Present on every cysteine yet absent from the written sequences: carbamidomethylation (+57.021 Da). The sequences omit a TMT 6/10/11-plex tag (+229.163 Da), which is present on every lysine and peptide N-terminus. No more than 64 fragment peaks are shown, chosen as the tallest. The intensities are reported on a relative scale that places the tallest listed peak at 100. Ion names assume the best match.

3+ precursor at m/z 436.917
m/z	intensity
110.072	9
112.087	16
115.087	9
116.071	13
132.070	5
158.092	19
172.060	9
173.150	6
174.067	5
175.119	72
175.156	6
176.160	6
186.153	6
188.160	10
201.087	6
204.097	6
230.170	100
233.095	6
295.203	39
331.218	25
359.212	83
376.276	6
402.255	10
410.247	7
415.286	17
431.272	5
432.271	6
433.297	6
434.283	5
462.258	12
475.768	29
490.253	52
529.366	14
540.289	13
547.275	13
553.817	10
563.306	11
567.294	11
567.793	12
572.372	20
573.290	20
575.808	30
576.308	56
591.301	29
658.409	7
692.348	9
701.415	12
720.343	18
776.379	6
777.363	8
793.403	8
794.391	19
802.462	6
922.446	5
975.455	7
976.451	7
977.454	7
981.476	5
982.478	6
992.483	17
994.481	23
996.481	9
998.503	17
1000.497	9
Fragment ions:
y1+ +R: 175.12
y3++ +GK: 295.20
y5++ +TE: 410.25
y6++ +M: 475.77
b1+ +E: 359.21
b2+ +M: 490.25
b3+ +T: 591.30
b4+ +E: 720.34
b5+ +G: 777.36
y1-NH3+: 158.09
y3-NH3+: 572.37
y4-NH3+: 701.42
y5-NH3+: 802.46
b3-H2O+: 573.29
a1+: 331.22
a2+: 462.26
a3+: 563.31
a4+: 692.35
internal-MT: 233.10
internal-GK: 415.29
R-NH3 immonium: 112.09
cleaved tag: 230.17
Shortlist:
- EMTEGKR: 99%
Mods: only the fixed ones
Formula: C49[13C]8H99N13[15N]2O17S
Intensity explained: 58%
Bond coverage: 6 of 6
Species: Homo sapiens
Neutral mass: 1307.729 Da
Residues the ladder does not order: none

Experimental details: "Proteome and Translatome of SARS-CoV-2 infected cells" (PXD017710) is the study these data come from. The sample originates from Homo sapiens. Conditions of this sample: run type: fraction series; material: cells; fraction: 3. enzyme=trypsin. How were the spectra acquired? On Q Exactive HF, using HCD.